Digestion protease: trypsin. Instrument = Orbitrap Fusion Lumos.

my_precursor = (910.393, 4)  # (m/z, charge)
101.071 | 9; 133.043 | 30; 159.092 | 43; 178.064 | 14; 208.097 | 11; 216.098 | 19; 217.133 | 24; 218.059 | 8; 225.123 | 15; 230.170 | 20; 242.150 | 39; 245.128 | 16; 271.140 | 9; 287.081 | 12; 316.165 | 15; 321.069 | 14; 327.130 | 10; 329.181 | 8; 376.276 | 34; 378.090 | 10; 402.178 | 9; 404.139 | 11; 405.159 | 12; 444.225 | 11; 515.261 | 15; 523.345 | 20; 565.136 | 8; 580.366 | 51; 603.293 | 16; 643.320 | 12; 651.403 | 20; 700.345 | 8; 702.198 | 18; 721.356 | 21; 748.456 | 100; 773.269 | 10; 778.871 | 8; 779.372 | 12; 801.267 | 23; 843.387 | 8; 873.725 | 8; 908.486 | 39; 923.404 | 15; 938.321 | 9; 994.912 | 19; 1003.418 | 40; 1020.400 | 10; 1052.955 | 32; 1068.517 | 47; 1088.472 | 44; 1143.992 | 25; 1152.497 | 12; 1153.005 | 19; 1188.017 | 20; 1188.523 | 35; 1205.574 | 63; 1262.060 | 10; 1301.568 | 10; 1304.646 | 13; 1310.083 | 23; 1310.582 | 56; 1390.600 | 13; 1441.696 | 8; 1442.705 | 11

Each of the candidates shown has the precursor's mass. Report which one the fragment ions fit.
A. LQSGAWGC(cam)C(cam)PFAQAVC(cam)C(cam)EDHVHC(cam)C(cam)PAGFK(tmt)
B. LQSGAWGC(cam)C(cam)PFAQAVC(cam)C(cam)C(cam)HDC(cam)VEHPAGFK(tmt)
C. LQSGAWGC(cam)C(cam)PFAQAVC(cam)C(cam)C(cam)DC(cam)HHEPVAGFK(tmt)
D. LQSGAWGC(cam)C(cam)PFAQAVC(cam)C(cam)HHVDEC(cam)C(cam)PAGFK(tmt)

LQSGAWGC(cam)C(cam)PFAQAVC(cam)C(cam)EDHVHC(cam)C(cam)PAGFK(tmt), candidate A.

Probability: 0.99
Peak annotations: Q immonium at 101.071 | C(cam) immonium at 133.043 | W immonium at 159.092 | int. QS at 216.098 | int. PF-CO at 217.133 | int. GC(cam) at 218.059 | b2-NH3 at 225.123 | cleaved tag at 230.170 | b2 at 242.150 | int. PF at 245.128 | int. AQA at 271.140 | int. PFA at 316.165 | int. C(cam)C(cam) at 321.069 | b3 at 329.181 | y1 at 376.276 | int. GC(cam)C(cam) at 378.090 | int. SGAW at 402.178 | int. WGC(cam) at 404.139 | int. C(cam)PF at 405.159 | int. PFAQ at 444.225 | int. PFAQA at 515.261 | y2 at 523.345 | int. C(cam)C(cam)ED at 565.136 | y3 at 580.366 | y8++ at 603.293 | b6 at 643.320 | y4 at 651.403 | b7 at 700.345 | y10++ at 721.356 | y5 at 748.456 | y11++ at 778.871 | y11++ 13C at 779.372 | y12++ at 843.387 | y20+++ at 873.725 | y6 at 908.486 | y13++ at 923.404 | y14-NH3++ at 994.912 | y14++ at 1003.418 | b9 at 1020.400 | y15++ at 1052.955 | y7 at 1068.517 | y16++ at 1088.472 | y17-NH3++ at 1143.992 | y17++ at 1152.497 | y17++ 13C at 1153.005 | y18++ at 1188.017 | y18++ 13C at 1188.523 | y8 at 1205.574 | y20-NH3++ at 1301.568 | y9 at 1304.646 | y20++ at 1310.083 | y20++ 13C at 1310.582 | y10 at 1441.696 | y10 13C at 1442.705